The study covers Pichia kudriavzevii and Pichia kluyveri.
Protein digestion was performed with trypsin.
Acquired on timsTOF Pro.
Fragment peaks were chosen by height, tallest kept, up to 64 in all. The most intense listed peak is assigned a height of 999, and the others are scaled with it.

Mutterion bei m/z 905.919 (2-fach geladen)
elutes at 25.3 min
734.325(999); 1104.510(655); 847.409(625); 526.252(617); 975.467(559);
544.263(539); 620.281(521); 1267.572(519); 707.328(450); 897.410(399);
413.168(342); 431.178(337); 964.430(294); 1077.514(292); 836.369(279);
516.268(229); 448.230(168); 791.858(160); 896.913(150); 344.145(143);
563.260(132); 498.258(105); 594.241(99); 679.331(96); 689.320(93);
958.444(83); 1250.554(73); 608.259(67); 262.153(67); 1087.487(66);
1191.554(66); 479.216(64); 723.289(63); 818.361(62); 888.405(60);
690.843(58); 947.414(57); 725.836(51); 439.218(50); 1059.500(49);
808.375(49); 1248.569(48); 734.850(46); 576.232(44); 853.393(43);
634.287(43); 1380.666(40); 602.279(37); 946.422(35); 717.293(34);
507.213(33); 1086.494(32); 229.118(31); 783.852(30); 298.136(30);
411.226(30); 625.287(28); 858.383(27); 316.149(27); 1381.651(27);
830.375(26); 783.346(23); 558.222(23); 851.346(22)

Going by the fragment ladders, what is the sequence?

Given a precursor m/z of 905.919 and a charge of 2+, the neutral mass equals 1809.823 Da.

Series: y; read from: C-terminus; start: water plus a proton (19.018):
y2 262.153: +243.135 = perhaps D + K, or R + S (order unknown)
y3 448.230: +186.077 = W
y4 563.260: +115.030 = D
y5 620.281: +57.021 = G
y6 734.325: +114.044 = N
y7 847.409: +113.084 = L/I
y8 975.467: +128.058 = Q
y9 1104.510: +129.043 = E
y10 1267.572: +163.062 = Y
y11 1380.666: +113.094 = L/I
Interval from the last y ion to the full peptide (MH+): 430.16 = residues not identified by this step

The b-ion series, read from the N-terminus, with a start of 1.007 (one proton):
b2 229.118: +228.111 = perhaps D + L/I, or E + V, or M + P (order unknown)
b3 344.145: +115.027 = D
b4 431.178: +87.033 = S
b5 544.263: +113.085 = L/I
b6 707.328: +163.065 = Y
b7 836.369: +129.041 = E
b8 964.430: +128.061 = Q
b9 1077.514: +113.084 = L/I
b10 1191.554: +114.040 = N
b11 1248.569: +57.015 = G

Reading, N- to C-terminus: [gap 228.111]DSLYEQLNGDW[gap 243.135] (unresolved stretches are given as masses). Mass does not tell L from I, so L stands for either.

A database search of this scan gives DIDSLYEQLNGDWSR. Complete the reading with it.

228.111 = DI (calculated 228.111)
243.135 = SR (calculated 243.133)
The peptide's calculated mass is 1809.817 Da.

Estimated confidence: 0.99
Ions assigned: 734.33 [y(6)] | 1104.51 [y(9)] | 847.41 [y(7)] | 526.25 [b(5)-H2O] | 975.47 [y(8)] | 544.26 [b(5)] | 620.28 [y(5)] | 1267.57 [y(10)] | 707.33 [b(6)] | 897.41 [precursor-NH3^2] | 413.17 [b(4)-H2O] | 431.18 [b(4)] | 964.43 [b(8)] | 1077.51 [b(9)] | 836.37 [b(7)] | 516.27 [a(5)] | 448.23 [y(3)] | 791.86 [y(13)^2] | 896.91 [precursor-H2O^2] | 344.15 [b(3)] | 563.26 [y(4)] | 679.33 [a(6)] | 689.32 [b(6)-H2O] | 958.44 [y(8)-NH3] | 1250.55 [y(10)-NH3] | 262.15 [y(2)] | 1087.49 [y(9)-NH3] | 1191.55 [b(10)] | 479.22 [internal DSLY] | 818.36 [b(7)-H2O] | 947.41 [b(8)-NH3] | 725.84 [y(12)-NH3^2] | 1059.50 [b(9)-H2O] | 808.38 [a(7)] | 1248.57 [b(11)] | 634.29 [y(10)^2] | 1380.67 [y(11)] | 946.42 [b(8)-H2O] | 717.29 [y(6)-NH3] | 1086.49 [y(9)-H2O] | 229.12 [b(2)] | 783.85 [y(13)-NH3^2 iso1] | 625.29 [y(10)-H2O^2] | 316.15 [a(3)] | 830.38 [y(7)-NH3] | 783.35 [y(13)-NH3^2]